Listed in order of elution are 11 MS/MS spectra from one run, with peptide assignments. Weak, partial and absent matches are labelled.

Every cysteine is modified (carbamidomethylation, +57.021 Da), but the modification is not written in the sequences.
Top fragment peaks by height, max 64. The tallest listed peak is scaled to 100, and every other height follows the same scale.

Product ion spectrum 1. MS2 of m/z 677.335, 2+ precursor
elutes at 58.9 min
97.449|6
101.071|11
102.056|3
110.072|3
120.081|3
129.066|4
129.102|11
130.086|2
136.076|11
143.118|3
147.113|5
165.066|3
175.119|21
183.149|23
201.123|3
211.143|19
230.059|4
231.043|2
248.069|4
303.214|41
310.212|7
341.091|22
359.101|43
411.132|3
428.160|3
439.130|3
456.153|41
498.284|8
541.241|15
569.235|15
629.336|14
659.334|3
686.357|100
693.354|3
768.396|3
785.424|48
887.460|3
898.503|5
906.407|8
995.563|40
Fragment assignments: 686.36 = y6, 785.42 = y7, 359.10 = b3, 456.15 = b4, 303.21 = y2, 995.56 = y9, 183.15 = PL-CO internal, 341.09 = b3-H2O, 175.12 = y1, 211.14 = PL internal, 541.24 = a5, 569.24 = b5, 629.34 = y5, 498.28 = y9++, 310.21 = PLV internal, 898.50 = y8, 230.06 = b2-H2O, 248.07 = b2, 428.16 = a4, 768.40 = y7-NH3, 439.13 = b4-NH3
Best hit: CSQ(-nh3)PLVGPNDKR, 75% / anything else, 25%

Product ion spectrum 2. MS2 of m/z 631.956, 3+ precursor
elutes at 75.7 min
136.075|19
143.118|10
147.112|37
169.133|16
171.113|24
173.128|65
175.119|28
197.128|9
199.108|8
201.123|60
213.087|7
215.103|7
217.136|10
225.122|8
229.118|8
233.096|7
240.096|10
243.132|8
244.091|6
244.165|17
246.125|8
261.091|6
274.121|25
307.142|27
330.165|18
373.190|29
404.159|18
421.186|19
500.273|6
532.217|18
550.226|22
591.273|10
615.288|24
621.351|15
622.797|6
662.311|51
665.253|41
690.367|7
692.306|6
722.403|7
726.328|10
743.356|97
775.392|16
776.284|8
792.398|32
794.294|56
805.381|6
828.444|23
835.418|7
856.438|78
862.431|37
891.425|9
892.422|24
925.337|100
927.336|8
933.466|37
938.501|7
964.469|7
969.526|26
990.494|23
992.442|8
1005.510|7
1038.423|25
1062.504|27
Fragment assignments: 925.34 = y7, 743.36 = b6, 856.44 = b7, 794.29 = y6, 665.25 = y5, 147.11 = y1, 307.14 = y2, 969.53 = b8, 1038.42 = y8, 615.29 = b5, 828.44 = a7, 550.23 = y4, 421.19 = y3, 404.16 = y3-NH3, 532.22 = y4-H2O, 726.33 = b6-NH3, 243.13 = LE internal, 776.28 = y6-H2O, 225.12 = LE-H2O internal, 233.10 = ME-CO internal, 500.27 = b4, 261.09 = ME internal, 244.09 = DQ internal
Best hit: KLEEDQIIMEDQ(deam)NCK, 98%
Cleavages seen: 11 of 14
Residues whose order the peaks leave open: K1-E4

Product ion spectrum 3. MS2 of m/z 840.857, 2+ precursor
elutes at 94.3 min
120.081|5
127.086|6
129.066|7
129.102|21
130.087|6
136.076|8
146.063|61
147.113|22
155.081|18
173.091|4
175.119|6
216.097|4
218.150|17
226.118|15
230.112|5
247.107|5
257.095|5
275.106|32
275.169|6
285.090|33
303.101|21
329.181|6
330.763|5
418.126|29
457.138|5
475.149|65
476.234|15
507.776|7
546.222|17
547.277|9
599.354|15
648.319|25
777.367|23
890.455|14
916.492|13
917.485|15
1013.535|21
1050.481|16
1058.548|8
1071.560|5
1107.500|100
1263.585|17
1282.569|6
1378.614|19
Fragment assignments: 1107.50 = y10, 475.15 = b4, 146.06 = a1, 285.09 = b2-H2O, 275.11 = a2, 418.13 = b3, 648.32 = y6, 777.37 = y7, 147.11 = y1, 129.10 = y1-H2O, 303.10 = b2, 1378.61 = y13, 155.08 = TA-H2O internal, 1263.59 = y12, 218.15 = y2, 1050.48 = y9, 476.23 = y4, 547.28 = y5, 130.09 = y1-NH3, 329.18 = y3-H2O, 457.14 = b4-H2O, 173.09 = TA internal
Best hit: (+26)-M(ox)EDGVGCLETAEEAK, 85% / anything else, 15%
Cleavages seen: 11 of 14
Residues whose order the peaks leave open: M1-E2, C7-L8

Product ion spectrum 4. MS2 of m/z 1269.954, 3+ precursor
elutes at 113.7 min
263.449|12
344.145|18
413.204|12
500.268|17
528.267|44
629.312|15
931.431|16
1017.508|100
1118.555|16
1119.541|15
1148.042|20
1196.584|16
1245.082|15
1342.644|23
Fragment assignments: 1017.51 = y9, 528.27 = b5, 1148.04 = y21++, 344.15 = DEV internal, 500.27 = a5, 1196.58 = y22++, 1118.56 = y10, 931.43 = b9, 629.31 = b6, 1245.08 = y23++, 413.20 = PSLD internal
Best hit: ALDEVTSSQPPPPPPPPPPTQ(deam)EAQETTPSLDEELSK, 20% / ALDEVTSSQPPPPPPPPPPTQEAQ(deam)ETTPSLDEELSK, 20% / ALDEVTSSQPPPPPPPPPPTQEAQETTPSLDEELSK with an M+1 precursor, 20% / anything else, 40%

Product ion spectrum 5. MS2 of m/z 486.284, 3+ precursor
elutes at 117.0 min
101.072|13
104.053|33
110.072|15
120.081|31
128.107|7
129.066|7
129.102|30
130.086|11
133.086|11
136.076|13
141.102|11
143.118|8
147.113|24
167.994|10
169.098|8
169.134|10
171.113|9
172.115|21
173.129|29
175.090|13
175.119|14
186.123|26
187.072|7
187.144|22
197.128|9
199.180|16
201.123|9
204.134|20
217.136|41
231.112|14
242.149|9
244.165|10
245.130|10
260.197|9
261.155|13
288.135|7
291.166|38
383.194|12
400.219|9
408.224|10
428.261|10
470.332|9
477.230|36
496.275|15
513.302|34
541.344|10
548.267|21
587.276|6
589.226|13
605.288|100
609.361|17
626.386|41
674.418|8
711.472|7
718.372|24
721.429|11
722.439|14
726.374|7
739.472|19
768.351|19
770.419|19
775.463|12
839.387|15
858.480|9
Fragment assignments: 605.29 = y7, 626.39 = b5, 291.17 = y3, 477.23 = y5, 513.30 = b4, 129.10 = y1-H2O, 186.12 = y2-H2O, 147.11 = y1, 718.37 = y8, 548.27 = y6, 204.13 = y2, 739.47 = b6, 609.36 = b5-NH3, 496.28 = b4-NH3, 722.44 = b6-NH3, 101.07 = GA-CO internal, 383.19 = b3-NH3, 130.09 = y1-NH3, 242.15 = LGA internal, 171.11 = LG internal, 400.22 = b3, 143.12 = LG-CO internal, 187.07 = GE internal, 711.47 = a6, 129.07 = GA internal, 587.28 = y7-H2O
Best hit: (carb)-EVKLLLLGAGESGK, 90%
Cleavages seen: 10 of 13
Residues whose order the peaks leave open: E1-K3, G10-E11

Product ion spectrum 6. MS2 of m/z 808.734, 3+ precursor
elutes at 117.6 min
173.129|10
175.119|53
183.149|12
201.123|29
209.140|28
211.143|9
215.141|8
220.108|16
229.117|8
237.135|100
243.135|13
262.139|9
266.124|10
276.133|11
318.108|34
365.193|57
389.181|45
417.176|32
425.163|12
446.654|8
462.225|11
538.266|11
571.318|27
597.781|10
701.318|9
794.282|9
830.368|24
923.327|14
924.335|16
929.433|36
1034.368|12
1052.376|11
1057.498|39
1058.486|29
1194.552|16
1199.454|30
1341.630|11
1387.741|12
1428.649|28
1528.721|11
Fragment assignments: 237.14 = b2, 365.19 = b3, 175.12 = y1, 1057.50 = y8, 929.43 = y7, 201.12 = TV internal, 1428.65 = y11, 209.14 = a2, 830.37 = y6, 1194.55 = y9, 1341.63 = y10, 538.27 = y4, 597.78 = y9++, 266.12 = HQ internal, 173.13 = TV-CO internal, 701.32 = y5, 229.12 = VE internal
Best hit: VHQLAM(ox)TVVSFHQVEYTFDR with an M+1 precursor, 99%
Cleavages seen: 11 of 19
Residues whose order the peaks leave open: V1-H2, L4-V9, T17-D19

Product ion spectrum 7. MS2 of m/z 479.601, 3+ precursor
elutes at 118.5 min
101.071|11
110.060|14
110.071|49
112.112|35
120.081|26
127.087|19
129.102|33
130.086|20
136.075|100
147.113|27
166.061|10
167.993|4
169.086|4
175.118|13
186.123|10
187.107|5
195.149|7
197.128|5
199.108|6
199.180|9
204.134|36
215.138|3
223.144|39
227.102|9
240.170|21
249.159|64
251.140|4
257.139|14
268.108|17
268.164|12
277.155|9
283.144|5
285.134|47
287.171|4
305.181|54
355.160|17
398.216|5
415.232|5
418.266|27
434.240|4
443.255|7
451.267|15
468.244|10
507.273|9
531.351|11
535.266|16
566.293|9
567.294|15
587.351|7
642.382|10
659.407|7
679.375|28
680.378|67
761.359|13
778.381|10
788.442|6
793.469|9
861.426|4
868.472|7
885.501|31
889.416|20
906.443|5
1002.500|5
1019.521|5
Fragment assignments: 305.18 = y3, 110.07 = imm. H, 285.13 = FH internal, 204.13 = y2, 129.10 = y1-H2O, 885.50 = y8, 147.11 = y1, 418.27 = y4, 120.08 = imm. F, 240.17 = a2, 130.09 = y1-NH3, 889.42 = b7-NH3, 127.09 = a1, 355.16 = PEQ internal, 535.27 = b4-NH3, 257.14 = FH-CO internal, 761.36 = b6-NH3, 268.16 = b2, 101.07 = imm. Q, 531.35 = y5, 186.12 = y2-H2O, 642.38 = y6-NH3, 468.24 = PEQL internal, 778.38 = b6, 227.10 = PE internal, 868.47 = y8-NH3, 443.26 = y8++, 659.41 = y6, 788.44 = y7, 199.11 = PE-CO internal, 415.23 = b3, 906.44 = b7, 1002.50 = b8-NH3, 398.22 = LFH internal, 1019.52 = b8, 197.13 = IT-H2O internal, 187.11 = y2-NH3, 287.17 = y3-H2O, 251.14 = b2-NH3, 215.14 = IT internal
Best hit: (+26)-QLFHPEQLITGK, 65% / anything else, 35%

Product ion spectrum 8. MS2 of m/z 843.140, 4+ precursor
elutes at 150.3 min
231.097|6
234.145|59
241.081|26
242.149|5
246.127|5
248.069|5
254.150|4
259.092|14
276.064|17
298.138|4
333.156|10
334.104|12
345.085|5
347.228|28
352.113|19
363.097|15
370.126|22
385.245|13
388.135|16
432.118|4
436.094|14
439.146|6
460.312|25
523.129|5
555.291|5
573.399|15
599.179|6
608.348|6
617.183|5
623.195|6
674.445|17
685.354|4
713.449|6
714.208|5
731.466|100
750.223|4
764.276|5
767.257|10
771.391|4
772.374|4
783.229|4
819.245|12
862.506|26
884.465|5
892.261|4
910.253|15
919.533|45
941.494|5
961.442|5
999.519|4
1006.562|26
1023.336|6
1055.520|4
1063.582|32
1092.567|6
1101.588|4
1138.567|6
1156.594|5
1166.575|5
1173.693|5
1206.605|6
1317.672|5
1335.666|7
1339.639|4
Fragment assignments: 731.47 = y7, 234.15 = y2, 919.53 = y9, 1063.58 = y11, 347.23 = y3, 241.08 = b2-H2O, 862.51 = y8, 1006.56 = y10, 460.31 = y4, 370.13 = b3-H2O, 276.06 = CD internal, 674.45 = y6, 388.14 = b3, 573.40 = y5, 910.25 = b7, 363.10 = SCD internal, 436.09 = CDC internal, 259.09 = b2, 385.25 = GTLL internal, 333.16 = QGF internal, 231.10 = a2, 1023.34 = b8, 713.45 = y7-H2O, 248.07 = SC internal, 617.18 = b5-H2O, 242.15 = LQ internal, 523.13 = SCDC internal, 1317.67 = y15-H2O, 345.09 = SCD-H2O internal, 750.22 = b6, 999.52 = y21-NH3++
Best hit: (ac)-ESESCDCLQGFQLTHSLGGGTGSGMGTLLISK, 40% / anything else, 60%

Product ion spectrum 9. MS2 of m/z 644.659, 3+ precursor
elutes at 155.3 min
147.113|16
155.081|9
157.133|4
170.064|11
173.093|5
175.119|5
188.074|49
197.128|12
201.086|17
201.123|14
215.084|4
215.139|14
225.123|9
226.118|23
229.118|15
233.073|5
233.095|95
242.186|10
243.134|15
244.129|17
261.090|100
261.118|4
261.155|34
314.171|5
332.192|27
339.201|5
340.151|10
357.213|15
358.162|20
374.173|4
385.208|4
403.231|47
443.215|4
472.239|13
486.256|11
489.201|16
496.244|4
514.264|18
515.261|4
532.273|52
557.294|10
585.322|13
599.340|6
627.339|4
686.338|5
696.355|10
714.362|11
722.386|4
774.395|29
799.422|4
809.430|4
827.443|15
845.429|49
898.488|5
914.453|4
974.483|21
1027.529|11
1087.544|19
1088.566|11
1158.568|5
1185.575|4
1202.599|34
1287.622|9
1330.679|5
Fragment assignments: 261.09 = b2, 233.10 = a2, 532.27 = y5, 845.43 = y8, 403.23 = y4, 261.16 = y2, 1202.60 = y11, 774.40 = y7, 332.19 = y3, 974.48 = y9, 358.16 = EID internal, 1087.54 = b9, 514.26 = y5-H2O, 201.09 = EA internal, 244.13 = y2-NH3, 489.20 = b4, 147.11 = y1, 243.13 = EI internal, 357.21 = DLK internal, 229.12 = ID internal, 827.44 = y15-H2O++, 215.14 = EI-CO internal, 201.12 = ID-CO internal, 472.24 = DLKD internal, 486.26 = KDLE internal, 242.19 = LK internal, 340.15 = EID-H2O internal, 1287.62 = b11, 225.12 = EI-H2O internal, 173.09 = EA-CO internal, 1158.57 = b10, 314.17 = y6-H2O++, 1330.68 = y12, 627.34 = y6-H2O, 374.17 = b3, 385.21 = IEAA internal, 722.39 = y13++, 1185.58 = y11-NH3, 443.22 = LEAQ(deam) internal
Best hit: MEIDLKDLEAQ(deam)IEAANK, 99%
Cleavages seen: 14 of 16
Residues whose order the peaks leave open: M1-E2, D7-L8

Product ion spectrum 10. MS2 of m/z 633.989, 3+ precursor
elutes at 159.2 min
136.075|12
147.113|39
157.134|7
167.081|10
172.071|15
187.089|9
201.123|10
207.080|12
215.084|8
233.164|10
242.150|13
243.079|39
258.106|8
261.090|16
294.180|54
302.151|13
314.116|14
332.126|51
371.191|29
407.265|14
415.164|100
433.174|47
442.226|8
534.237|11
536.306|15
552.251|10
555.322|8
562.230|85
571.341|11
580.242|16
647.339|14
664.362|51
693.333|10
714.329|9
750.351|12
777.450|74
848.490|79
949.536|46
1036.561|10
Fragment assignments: 415.16 = b4-H2O, 562.23 = b5-H2O, 848.49 = y7, 777.45 = y6, 294.18 = y2, 332.13 = b3, 664.36 = y5, 433.17 = b4, 949.54 = y8, 147.11 = y1, 243.08 = b2-H2O, 371.19 = IQE internal, 261.09 = b2, 580.24 = b5, 536.31 = y4, 172.07 = GN internal, 407.27 = y3, 647.34 = y5-NH3, 314.12 = b3-H2O, 242.15 = IQ internal, 750.35 = b7, 693.33 = b6, 1036.56 = y9, 552.25 = a5, 442.23 = AIQE internal, 258.11 = QE internal
Best hit: (+26)-M(ox)SATFIGNSTAIQELFK, 90%
Cleavages seen: 15 of 16
Residues whose order the peaks leave open: M1-S2

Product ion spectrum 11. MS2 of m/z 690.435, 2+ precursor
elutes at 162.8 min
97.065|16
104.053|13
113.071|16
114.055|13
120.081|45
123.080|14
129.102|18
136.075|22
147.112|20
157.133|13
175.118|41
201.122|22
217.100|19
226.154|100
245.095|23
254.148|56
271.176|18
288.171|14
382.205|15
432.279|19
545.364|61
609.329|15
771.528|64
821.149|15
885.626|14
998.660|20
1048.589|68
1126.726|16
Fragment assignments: 226.15 = a2, 771.53 = y7, 545.36 = y5, 254.15 = b2, 147.11 = y1, 998.66 = y9, 432.28 = y4, 129.10 = y1-H2O, 113.07 = a1, 1126.73 = y10, 609.33 = b5, 382.21 = b3
Best hit: (+26)-NLQNLLILTAIK, 85% / anything else, 15%
Cleavages seen: 6 of 11
Residues whose order the peaks leave open: N1-L2, N4-L5, T9-I11

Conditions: Sample: Mus musculus. Sample details: material: whole brain lysate immunoprecipitate; treatment: anti-Gαo IP, GTPγS; dose: 100 µM nucleotide; extract: gel plug in-gel tryptic digest. The digesting enzyme was trypsin. Analysis was carried out on Q Exactive Plus.